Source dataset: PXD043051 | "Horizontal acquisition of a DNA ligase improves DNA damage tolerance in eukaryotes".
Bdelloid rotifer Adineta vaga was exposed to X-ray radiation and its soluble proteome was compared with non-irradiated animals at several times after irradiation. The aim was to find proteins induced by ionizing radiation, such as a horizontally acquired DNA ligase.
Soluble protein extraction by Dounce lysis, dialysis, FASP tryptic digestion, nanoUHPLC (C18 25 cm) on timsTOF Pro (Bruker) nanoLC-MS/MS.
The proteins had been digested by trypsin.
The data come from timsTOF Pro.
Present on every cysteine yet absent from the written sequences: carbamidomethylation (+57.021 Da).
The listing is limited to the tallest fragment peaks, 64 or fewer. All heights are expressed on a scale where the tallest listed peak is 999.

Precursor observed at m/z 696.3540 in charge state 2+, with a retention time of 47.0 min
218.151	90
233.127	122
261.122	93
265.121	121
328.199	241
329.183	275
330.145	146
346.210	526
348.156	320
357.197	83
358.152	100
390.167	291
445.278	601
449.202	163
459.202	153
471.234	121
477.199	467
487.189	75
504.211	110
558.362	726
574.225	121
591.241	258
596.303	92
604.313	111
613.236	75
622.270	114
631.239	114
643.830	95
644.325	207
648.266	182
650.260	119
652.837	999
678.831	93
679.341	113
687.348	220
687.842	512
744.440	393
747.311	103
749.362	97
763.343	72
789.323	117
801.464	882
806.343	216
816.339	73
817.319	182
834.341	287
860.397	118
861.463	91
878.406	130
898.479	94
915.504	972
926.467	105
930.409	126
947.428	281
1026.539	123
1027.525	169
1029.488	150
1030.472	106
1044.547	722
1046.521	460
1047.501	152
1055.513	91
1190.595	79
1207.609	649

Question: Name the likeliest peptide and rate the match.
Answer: SPYENGWLVQAK
Posterior probability: 0.99
Alternative assignments: none found

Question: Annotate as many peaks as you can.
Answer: y2 218.151, internal PY-CO 233.127, internal PY 261.122, y3-H2O 328.199, y3-NH3 329.183, b3-H2O 330.145, y3 346.210, b3 348.156, internal NGW 358.152, internal PYE 390.167, y4 445.278, a4 449.202, internal NGWL 471.234, b4 477.199, internal PYEN 504.211, y5 558.362, b5-NH3 574.225, b5 591.241, y10²⁺ 604.313, b6-NH3 631.239, y11-H2O²⁺ 643.830, y11-NH3²⁺ 644.325, b6 648.266, y11²⁺ 652.837, precursor-H2O²⁺ 687.348, precursor-NH3²⁺ 687.842, y6 744.440, internal PYENGW 747.311, y7 801.464, b7-H2O 816.339, b7-NH3 817.319, b7 834.341, y8-NH3 898.479, y8 915.504, b8-NH3 930.409, b8 947.428, y9-H2O 1026.539, y9-NH3 1027.525, y9 1044.547, y10-NH3 1190.595, y10 1207.609